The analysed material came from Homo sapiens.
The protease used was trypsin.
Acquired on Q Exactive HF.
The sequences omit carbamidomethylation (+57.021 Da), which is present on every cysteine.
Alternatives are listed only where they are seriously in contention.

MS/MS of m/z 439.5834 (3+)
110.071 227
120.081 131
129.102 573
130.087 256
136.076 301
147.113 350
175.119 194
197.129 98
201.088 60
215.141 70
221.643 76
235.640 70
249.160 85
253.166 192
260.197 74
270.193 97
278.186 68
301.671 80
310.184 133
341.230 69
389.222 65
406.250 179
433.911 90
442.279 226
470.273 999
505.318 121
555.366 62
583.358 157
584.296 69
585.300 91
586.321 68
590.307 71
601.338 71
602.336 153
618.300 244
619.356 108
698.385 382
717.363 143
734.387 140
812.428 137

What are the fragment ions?
470.273 is b4, 442.279 is a4, 175.119 is y1, 583.358 is b5, 602.336 is y10 2+, 717.363 is y6-NH3, 734.387 is y6, 120.081 is Imm-F, 433.911 is parent-NH3 3+, 235.640 is b4 2+, 341.230 is b3, 555.366 is a5

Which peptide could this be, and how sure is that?
* LARELFPDISR - 0.90